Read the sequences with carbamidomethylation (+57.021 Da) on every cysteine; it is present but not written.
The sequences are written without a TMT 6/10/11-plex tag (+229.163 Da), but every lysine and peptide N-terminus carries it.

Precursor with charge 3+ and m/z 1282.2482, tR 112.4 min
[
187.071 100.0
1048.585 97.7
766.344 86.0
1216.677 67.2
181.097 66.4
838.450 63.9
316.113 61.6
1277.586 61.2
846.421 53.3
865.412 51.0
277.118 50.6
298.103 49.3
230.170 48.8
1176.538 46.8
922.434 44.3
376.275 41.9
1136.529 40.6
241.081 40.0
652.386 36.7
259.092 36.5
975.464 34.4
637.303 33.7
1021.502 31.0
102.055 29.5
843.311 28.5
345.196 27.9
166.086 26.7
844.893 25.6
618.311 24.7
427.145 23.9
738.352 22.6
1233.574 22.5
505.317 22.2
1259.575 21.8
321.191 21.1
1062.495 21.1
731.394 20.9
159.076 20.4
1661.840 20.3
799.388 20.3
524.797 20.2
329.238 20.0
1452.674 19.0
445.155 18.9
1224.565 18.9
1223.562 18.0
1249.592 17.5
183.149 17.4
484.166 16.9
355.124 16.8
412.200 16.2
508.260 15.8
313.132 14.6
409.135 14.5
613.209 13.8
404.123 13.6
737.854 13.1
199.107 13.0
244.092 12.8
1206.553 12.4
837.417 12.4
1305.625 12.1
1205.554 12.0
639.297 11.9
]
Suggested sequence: VCELDESNTPM(+15.99)CVCQDPTSCPAPIGEFEK
P(correct): 99%
Molecular formula: C154[13C]8H256N38[15N]2O57S5 | Monoisotopic mass: 3843.7176 Da | Matched intensity: 39% | Cleavages seen: 15 of 28 | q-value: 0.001 | Measured neutral mass: 3843.723 Da | Residues whose order the peaks leave open: C2-E3, P10-D16, P17-C20, P21-A22, P23-I24, G25-E26
Labelled peaks:
- 102.055: imm(E)
- 230.170: cleaved tag
- 329.238: b1
- 376.275: y1
- 404.123: internal-CQD
- 505.317: y2
- 524.797: y7^2+
- 618.311: b3
- 652.386: y3
- 731.394: b4
- 838.450: y5
- 846.421: b5
- 975.464: b6
- 1048.585: y7
- 1062.495: b7
- 1176.538: b8
- 1216.677: y9
- 1249.592: a9
- 1259.575: b9-18
- 1277.586: b9
- 1661.840: y13

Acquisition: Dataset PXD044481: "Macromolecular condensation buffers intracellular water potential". This sample is of Mus musculus origin. The sample: material: primary lung fibroblasts; tmt channels: control, hypoosmotic, hyperosmotic, low temperature, high temperature (duplicates) mixed in one run. Proteins were subjected to digestion with trypsin. How were the spectra acquired? On Q Exactive, using HCD.